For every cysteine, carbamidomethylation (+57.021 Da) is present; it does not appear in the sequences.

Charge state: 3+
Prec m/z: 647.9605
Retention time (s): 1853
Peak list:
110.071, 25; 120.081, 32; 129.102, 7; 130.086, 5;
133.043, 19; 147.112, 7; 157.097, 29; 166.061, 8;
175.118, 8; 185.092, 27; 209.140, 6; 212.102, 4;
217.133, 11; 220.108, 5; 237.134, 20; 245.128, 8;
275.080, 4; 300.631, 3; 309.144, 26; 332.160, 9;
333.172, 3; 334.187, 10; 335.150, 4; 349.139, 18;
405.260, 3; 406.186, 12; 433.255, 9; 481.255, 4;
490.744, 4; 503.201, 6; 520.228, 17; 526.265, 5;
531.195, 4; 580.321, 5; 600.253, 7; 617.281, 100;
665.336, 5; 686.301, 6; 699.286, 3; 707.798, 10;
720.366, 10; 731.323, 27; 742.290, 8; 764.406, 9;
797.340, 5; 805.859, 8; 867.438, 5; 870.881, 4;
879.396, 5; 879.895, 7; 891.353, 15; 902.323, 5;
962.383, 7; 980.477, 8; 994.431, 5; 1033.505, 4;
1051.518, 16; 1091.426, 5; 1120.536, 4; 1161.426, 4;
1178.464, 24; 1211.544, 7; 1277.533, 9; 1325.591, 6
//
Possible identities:
1. SPFPVHVSEACNPNACR: firm, 99%
Mods: only the fixed ones
Chemical formula: C81H124N26O26S2
Precursor error: -1.3 ppm
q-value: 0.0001
Protein match: Filamin-C (FLNC, Q14315)
Residues: 462-478
Protein's organism: Homo sapiens
Measured neutral mass: 1940.860 Da
Order taken from the database: S1-P2, P4-V5
Identified fragments: 110.071 [imm H]; 120.081 [imm F]; 133.043 [imm C(cam)]; 157.097 [a2]; 175.118 [y1]; 185.092 [b2]; 209.140 [int. VH-CO]; 212.102 [int. NP]; 217.133 [int. PF-CO]; 237.134 [int. VH]; 245.128 [int. PF]; 275.080 [int. CN]; 300.631 [y5-NH3 2+]; 309.144 [y5 2+]; 332.160 [b3]; 333.172 [b6 2+]; 334.187 [int. PVH]; 335.150 [y2]; 406.186 [y3]; 433.255 [int. PVHV]; 481.255 [int. FPVH]; 490.744 [b9 2+]; 503.201 [y4-NH3]; 520.228 [y4]; 526.265 [b10 2+]; 600.253 [y5-NH3]; 617.281 [y5]; 665.336 [b6]; 699.286 [y12-NH3 2+]; 707.798 [y12 2+]; 731.323 [y6]; 764.406 [b7]; 797.340 [y14-NH3 2+]; 805.859 [y14 2+]; 870.881 [y15-NH3 2+]; 879.396 [y15 2+]; 879.895 [y15 2+ 13C]; 891.353 [y7]; 962.383 [y8]; 980.477 [b9]; 1033.505 [b10-H2O]; 1051.518 [b10]; 1091.426 [y9]; 1178.464 [y10]; 1211.544 [b11]; 1277.533 [y11]; 1325.591 [b12]

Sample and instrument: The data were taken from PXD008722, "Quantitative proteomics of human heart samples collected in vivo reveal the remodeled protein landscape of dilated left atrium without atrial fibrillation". Origin (species): Homo sapiens. Sample conditions: material: right atrium biopsy; clinical group: mitral valve regurgitation; fraction: 2. The proteins were cleaved with trypsin. Acquisition: HCD on Q Exactive.